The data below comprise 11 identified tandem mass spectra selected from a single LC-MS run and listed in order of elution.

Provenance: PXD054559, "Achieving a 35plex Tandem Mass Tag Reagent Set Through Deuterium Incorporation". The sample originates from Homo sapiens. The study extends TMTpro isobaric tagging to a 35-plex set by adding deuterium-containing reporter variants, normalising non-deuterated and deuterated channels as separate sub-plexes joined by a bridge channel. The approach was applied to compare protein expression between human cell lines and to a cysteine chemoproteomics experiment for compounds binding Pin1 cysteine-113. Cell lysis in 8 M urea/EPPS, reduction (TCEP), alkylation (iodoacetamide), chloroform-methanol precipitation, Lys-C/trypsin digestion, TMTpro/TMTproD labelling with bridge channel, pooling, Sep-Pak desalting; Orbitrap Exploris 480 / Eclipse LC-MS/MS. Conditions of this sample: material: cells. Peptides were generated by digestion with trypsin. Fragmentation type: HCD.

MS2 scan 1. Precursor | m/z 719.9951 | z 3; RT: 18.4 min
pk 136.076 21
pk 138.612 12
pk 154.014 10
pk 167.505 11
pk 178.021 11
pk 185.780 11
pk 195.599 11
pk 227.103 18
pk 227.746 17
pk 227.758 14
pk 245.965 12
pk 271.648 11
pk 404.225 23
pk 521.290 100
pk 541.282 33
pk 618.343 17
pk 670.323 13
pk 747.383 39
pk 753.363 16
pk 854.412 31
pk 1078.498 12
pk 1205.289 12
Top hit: [TMTpro]-TDPENTDYTM[Oxidation]EHGATR, 90%
Identified fragments:
  136.076 immonium Y
  227.103 internal PE
  404.225 y4
  521.290 b2
  541.282 y5
  618.343 b3
  670.323 y6
  747.383 b4
  753.363 y7-CH4SO
  854.412 y8-CH4SO

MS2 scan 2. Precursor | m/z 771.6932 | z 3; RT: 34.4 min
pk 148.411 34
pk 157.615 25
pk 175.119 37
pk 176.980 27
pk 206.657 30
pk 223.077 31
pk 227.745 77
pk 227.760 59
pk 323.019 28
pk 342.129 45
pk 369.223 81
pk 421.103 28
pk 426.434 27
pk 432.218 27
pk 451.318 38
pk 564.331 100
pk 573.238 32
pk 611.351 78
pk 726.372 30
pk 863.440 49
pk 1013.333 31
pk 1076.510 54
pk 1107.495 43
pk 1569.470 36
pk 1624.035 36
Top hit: [TMTpro]-TASPEDSDMPDHDLEPPR, 90%
Identified fragments:
  175.119 y1
  342.129 internal PED
  369.223 y3
  432.218 y7(2+)
  564.331 b3
  611.351 y5
  726.372 y6
  863.440 y7
  1107.495 b8

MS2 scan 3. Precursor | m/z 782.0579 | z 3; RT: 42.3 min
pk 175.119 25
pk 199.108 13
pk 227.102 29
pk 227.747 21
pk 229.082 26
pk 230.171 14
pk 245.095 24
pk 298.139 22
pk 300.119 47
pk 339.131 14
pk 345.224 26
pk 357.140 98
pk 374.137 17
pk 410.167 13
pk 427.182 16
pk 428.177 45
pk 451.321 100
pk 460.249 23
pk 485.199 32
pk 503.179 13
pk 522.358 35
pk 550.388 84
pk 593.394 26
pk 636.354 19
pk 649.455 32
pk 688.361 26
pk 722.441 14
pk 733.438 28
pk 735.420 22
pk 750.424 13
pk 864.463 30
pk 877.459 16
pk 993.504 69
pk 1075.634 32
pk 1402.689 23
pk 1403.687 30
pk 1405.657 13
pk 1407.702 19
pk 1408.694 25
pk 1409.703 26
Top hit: [Acetyl]-GEAGAGAGASGGPEASPEAEVVK[TMTpro], 90%
Identified fragments:
  199.108 internal PE-CO
  227.102 internal PE
  229.082 b2
  298.139 internal PEA
  300.119 b3
  339.131 b4-H2O
  357.140 b4
  410.167 b5-H2O
  427.182 internal PEAE
  428.177 b5
  451.321 y1
  485.199 b6
  550.388 y2
  649.455 y3
  1075.634 y7

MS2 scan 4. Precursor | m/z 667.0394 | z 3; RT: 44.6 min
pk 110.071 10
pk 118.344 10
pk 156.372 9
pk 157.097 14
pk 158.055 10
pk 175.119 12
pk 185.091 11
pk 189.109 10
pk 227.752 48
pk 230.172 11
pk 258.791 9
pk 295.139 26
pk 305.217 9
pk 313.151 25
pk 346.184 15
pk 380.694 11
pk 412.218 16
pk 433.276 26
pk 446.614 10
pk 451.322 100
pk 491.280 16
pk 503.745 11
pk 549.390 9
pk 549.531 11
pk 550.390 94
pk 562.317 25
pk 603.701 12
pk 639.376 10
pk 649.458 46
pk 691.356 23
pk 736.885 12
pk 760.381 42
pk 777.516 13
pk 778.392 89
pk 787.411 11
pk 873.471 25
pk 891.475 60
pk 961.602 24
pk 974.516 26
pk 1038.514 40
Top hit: [TMTpro]-QEESLM[Oxidation]PSQVVK[TMTpro], 99%
Identified fragments:
  157.097 internal PS-CO
  185.091 internal PS
  295.139 internal PSQ-H2O
  305.217 cleaved tag
  313.151 internal PSQ
  412.218 internal PSQV
  433.276 b1
  451.322 y1
  550.390 y2
  562.317 b2
  649.458 y3
  691.356 b3
  760.381 b4-H2O
  777.516 y4
  778.392 b4
  873.471 b5-H2O
  891.475 b5
  961.602 y6
  974.516 b6-CH4SO
  1038.514 b6

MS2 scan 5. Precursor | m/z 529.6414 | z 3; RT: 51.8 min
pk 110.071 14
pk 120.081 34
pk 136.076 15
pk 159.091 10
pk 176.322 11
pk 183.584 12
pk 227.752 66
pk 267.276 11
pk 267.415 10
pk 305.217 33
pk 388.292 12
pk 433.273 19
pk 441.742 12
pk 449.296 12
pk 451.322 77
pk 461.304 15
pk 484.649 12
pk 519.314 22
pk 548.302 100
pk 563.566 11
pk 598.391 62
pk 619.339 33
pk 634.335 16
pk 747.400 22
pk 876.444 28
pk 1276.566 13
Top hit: [TMTpro]-QDAQELFK[TMTpro], 99%
Identified fragments:
  120.081 immonium F
  305.217 cleaved tag
  433.273 b1
  451.322 y1
  548.302 b2
  598.391 y2
  619.339 b3
  747.400 b4
  876.444 b5

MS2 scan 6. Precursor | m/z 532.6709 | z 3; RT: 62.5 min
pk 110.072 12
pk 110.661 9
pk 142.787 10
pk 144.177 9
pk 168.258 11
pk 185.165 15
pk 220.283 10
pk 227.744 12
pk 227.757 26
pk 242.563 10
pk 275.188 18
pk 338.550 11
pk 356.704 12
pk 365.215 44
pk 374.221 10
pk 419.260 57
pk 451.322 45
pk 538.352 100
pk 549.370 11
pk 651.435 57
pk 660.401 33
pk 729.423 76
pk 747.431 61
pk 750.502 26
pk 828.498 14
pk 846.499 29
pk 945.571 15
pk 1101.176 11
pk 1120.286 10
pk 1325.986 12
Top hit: [TMTpro]-NLQSVVLSK[TMTpro], 99%
Identified fragments:
  419.260 b1
  451.322 y1
  538.352 y2
  651.435 y3
  660.401 b3
  729.423 b4-H2O
  747.431 b4
  750.502 y4
  828.498 b5-H2O
  846.499 b5
  945.571 b6

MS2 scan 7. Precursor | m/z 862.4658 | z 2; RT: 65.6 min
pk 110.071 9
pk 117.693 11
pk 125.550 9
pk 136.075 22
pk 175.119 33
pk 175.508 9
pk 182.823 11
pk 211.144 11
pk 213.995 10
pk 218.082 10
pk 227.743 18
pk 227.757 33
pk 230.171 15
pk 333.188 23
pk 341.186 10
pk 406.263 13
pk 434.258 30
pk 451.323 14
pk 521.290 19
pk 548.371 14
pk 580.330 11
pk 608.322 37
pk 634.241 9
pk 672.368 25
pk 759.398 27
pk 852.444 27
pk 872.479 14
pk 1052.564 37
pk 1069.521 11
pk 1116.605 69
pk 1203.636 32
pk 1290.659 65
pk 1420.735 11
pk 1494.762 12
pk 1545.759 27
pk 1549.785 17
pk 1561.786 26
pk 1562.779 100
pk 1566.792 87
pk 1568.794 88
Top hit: [TMTpro]-ESSPFLSPLEASR, 99%
Identified fragments:
  175.119 y1
  211.144 internal PL
  333.188 y3
  406.263 a1
  434.258 b1
  521.290 b2
  580.330 a3
  608.322 b3
  672.368 y6
  759.398 y7
  852.444 b5
  872.479 y8
  1052.564 b7
  1116.605 y10
  1203.636 y11
  1290.659 y12

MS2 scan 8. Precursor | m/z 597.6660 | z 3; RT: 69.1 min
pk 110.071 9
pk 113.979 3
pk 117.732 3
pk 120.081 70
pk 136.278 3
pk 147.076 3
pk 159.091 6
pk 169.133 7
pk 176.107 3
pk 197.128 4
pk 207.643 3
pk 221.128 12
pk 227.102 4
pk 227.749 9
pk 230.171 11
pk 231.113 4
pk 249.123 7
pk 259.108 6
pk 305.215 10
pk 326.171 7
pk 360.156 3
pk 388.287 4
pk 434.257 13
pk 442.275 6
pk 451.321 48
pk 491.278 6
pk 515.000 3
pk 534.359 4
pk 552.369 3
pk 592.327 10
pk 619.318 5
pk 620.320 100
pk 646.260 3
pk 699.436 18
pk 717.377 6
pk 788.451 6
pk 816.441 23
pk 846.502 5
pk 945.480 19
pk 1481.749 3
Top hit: [TMTpro]-EGEPVEFTFK[TMTpro], 98%
Identified fragments:
  120.081 immonium F
  169.133 internal PV-CO
  197.128 internal PV
  221.128 internal FT-CO
  227.102 internal EP
  231.113 internal FT-H2O
  249.123 internal FT
  305.215 cleaved tag
  326.171 internal EPV
  434.257 b1
  451.321 y1
  491.278 b2
  592.327 a3
  620.320 b3
  699.436 y3
  717.377 b4
  788.451 a5
  816.441 b5
  846.502 y4
  945.480 b6

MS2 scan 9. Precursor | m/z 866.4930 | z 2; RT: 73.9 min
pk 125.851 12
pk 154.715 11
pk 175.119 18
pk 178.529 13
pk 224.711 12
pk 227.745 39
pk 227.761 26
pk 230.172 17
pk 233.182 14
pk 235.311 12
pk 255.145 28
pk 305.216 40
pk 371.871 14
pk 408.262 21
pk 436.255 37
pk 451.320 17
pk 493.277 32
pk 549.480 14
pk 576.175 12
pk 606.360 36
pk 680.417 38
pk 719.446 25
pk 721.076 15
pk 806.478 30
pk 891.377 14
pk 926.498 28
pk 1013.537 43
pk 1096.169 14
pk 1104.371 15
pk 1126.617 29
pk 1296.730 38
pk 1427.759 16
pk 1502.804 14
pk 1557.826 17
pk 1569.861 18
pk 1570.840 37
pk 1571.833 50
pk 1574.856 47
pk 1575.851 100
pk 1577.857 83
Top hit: [TMTpro]-MGLLSPSGIGGVSPR, 90%
Identified fragments:
  175.119 y1
  255.145 y2-NH3
  305.216 cleaved tag
  408.262 a1
  436.255 b1
  493.277 b2
  606.360 b3
  719.446 b4
  806.478 b5
  926.498 y10
  1013.537 y11
  1126.617 y12
  1296.730 y14

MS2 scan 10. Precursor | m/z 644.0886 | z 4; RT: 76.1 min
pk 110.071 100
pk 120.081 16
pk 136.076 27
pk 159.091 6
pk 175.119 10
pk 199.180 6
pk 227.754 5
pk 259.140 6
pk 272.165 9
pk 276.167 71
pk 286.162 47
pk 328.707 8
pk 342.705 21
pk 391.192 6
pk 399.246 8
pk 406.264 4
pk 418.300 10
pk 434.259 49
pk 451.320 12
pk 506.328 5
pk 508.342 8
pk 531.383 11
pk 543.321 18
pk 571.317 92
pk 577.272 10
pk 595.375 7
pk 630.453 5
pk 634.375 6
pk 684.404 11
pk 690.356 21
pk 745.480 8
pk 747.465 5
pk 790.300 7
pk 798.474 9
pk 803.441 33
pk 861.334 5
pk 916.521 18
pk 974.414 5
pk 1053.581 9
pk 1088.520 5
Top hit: [TMTpro]-EHILATGSYDEHILLWDTR, 99%
Identified fragments:
  110.071 immonium H
  136.076 immonium Y
  159.091 immonium W
  175.119 y1
  259.140 y2-NH3
  276.167 y2
  286.162 b2(2+)
  342.705 b3(2+)
  391.192 y3
  399.246 b4(2+)
  406.264 a1
  434.259 b1
  543.321 a2
  571.317 b2
  577.272 y4
  684.404 b3
  690.356 y5
  803.441 y6
  916.521 y7
  1053.581 y8

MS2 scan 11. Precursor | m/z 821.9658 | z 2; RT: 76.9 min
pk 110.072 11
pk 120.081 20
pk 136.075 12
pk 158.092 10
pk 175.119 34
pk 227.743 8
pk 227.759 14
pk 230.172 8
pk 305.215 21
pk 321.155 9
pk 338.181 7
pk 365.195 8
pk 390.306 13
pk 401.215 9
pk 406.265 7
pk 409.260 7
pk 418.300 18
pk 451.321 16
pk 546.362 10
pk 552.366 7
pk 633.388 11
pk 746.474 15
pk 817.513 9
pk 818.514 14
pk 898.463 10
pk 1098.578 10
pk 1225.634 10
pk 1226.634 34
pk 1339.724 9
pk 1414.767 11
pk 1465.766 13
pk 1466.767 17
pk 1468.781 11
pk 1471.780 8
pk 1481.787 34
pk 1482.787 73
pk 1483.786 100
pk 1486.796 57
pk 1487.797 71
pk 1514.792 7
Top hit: [TMTpro]-LGASLAFNNIYR, 99%
Identified fragments:
  120.081 immonium F
  136.075 immonium Y
  158.092 y1-NH3
  175.119 y1
  305.215 cleaved tag
  321.155 y2-NH3
  338.181 y2
  390.306 a1
  418.300 b1
  546.362 b3
  633.388 b4
  746.474 b5
  817.513 b6
  1225.634 y11